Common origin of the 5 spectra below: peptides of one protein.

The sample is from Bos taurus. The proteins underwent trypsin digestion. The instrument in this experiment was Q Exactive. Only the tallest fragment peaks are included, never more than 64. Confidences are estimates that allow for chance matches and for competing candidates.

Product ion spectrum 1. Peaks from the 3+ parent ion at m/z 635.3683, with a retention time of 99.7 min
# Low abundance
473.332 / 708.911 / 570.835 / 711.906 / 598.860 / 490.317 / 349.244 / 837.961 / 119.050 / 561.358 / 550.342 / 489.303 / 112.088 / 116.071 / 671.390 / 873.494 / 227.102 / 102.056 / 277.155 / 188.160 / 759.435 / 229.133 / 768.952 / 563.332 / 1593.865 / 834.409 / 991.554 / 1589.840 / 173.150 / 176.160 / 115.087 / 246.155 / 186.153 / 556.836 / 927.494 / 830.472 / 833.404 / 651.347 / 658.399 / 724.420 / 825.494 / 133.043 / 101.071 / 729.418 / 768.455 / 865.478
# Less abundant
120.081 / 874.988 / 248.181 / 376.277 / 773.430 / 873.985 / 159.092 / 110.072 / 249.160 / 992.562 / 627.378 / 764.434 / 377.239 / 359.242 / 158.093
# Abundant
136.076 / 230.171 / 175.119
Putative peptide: (tmt)-FWGK(tmt)YLYEIAR [very high]
What each peak is:
immonium E 102.056
immonium R-NH3 112.088
immonium F 120.081
immonium Y 136.076
y1-NH3 158.093
immonium W 159.092
y1 175.119
y2-NH3 229.133
cleaved tag 230.171
y2 246.155
internal-YL-CO 249.160
internal-YL 277.155
a1 349.244
y3 359.242
b1 377.239
b4++ 489.303
b5++ 570.835
b6++ 627.378
y5 651.347
y9++ 671.390
b7++ 708.911
y6 764.434
b8++ 773.430
y7 927.494

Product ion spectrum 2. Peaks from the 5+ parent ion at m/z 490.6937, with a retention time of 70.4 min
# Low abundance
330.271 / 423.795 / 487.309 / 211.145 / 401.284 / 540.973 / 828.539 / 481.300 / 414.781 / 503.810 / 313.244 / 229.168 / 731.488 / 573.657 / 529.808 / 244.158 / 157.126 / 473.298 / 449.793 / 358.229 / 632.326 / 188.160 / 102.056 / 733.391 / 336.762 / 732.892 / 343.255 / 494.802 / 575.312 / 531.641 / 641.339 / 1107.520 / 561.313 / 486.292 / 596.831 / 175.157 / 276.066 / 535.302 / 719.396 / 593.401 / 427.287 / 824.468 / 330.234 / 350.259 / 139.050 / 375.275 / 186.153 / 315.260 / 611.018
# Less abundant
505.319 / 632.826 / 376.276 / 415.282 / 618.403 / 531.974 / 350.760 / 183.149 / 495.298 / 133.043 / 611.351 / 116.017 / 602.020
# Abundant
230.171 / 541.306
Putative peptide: (tmt)-LK(tmt)EC(cam)C(cam)DK(tmt)PLLEK(tmt) [very high]
What each peak is:
immonium E 102.056
immonium C(cam) 133.043
internal-PL-CO 183.149
internal-PL 211.145
cleaved tag 230.171
y2-H2O++ 244.158
internal-C(cam)D 276.066
a1 315.260
b1 343.255
b2++ 350.760
y1 376.276
b3++ 415.282
b4-H2O++ 486.292
y2-H2O 487.309
b4++ 495.298
y2 505.319
y9+++ 540.973
b7+++ 541.306
b8+++ 573.657
b5++ 575.312
y6++ 593.401
b9+++ 611.351
y3 618.403
b6++ 632.826
y4 731.488
y5 828.539

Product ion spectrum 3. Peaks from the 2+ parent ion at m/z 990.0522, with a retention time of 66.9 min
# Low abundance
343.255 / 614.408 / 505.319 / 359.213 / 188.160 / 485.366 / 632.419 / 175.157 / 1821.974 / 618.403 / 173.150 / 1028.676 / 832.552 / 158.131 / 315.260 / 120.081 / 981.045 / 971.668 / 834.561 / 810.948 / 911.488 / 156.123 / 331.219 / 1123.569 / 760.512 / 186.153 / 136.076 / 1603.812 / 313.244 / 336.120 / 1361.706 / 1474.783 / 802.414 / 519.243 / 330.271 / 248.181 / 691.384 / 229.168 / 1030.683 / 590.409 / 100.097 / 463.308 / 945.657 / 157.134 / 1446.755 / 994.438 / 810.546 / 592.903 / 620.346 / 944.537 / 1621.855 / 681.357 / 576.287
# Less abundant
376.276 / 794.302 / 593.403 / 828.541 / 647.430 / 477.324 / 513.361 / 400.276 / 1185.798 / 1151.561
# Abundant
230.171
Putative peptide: (tmt)-EC(cam)C(cam)DK(tmt)PLLEK(tmt) [very high]
What each peak is:
cleaved tag 230.171
a1 331.219
b1 359.213
y1 376.276
y2 505.319
b2 519.243
b5++ 576.287
y6++ 593.403
y3 618.403
b7++ 681.357
b4 794.302
b9++ 802.414
y9++ 810.948
y5 828.541
p-H2O++ 981.045
a5 1123.569
b5 1151.561
y6 1185.798
b7 1361.706
b8 1474.783
b9 1603.812

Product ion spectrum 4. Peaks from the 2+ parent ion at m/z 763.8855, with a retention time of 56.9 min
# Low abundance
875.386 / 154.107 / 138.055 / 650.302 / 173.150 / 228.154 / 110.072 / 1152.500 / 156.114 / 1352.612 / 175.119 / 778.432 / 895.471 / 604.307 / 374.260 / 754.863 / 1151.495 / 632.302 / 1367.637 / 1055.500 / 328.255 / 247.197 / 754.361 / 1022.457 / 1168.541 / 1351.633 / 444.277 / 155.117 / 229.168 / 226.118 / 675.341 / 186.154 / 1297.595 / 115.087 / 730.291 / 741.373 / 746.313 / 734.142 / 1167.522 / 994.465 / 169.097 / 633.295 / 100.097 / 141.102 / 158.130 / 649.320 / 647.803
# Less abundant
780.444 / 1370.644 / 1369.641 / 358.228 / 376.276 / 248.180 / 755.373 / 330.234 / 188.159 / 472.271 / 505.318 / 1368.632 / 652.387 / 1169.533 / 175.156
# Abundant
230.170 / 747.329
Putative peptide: (tmt)-QNC(cam)DQFEK(tmt) [very high]
What each peak is:
cleaved tag 230.170
a1 330.234
b1 358.228
y1 376.276
a2 444.277
b2 472.271
y2 505.318
a3 604.307
b3 632.302
y3 652.387
b4 747.329
p-NH3++ 755.373
y4 780.444
b5 875.386
y5 895.471
a6 994.465
b6 1022.457
y6 1055.500
b7 1151.495
b7 iso1 1152.500

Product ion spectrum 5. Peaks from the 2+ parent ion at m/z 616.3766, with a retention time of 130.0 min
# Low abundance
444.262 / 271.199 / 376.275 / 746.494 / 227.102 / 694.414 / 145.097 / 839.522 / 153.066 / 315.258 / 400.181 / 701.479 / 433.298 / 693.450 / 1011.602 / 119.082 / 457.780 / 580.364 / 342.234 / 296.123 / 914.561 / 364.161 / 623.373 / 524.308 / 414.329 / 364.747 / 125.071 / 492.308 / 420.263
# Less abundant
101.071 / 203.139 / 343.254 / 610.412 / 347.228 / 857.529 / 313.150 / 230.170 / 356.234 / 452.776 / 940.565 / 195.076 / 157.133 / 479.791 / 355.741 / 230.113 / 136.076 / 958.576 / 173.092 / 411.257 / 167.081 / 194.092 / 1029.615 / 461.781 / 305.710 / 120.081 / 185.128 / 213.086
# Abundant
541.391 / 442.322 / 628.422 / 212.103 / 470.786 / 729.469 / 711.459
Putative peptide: (tmt)-LVVSTQTALA [very high]
What each peak is:
immonium Q 101.071
internal-TA-CO 145.097
internal-TA 173.092
y2-H2O 185.128
y2 203.139
internal-TQ-H2O 212.103
internal-TQ 230.113
cleaved tag 230.170
a1 315.258
b1 343.254
a2 414.329
b2 442.322
b3 541.391
b4-H2O 610.412
b4 628.422
a5 701.479
b5-H2O 711.459
b5 729.469
b6-H2O 839.522
b6 857.529
b7-H2O 940.565
b7 958.576
b8-H2O 1011.602
b8 1029.615

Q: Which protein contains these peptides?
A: Albumin (ALB, P02769).

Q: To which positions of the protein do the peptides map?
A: FWGKYLYEIAR (157-167), LKECCDKPLLEK (298-309), ECCDKPLLEK (300-309), QNCDQFEK (413-420), LVVSTQTALA (598-607).

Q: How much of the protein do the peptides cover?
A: 41 of 607 residues (7%).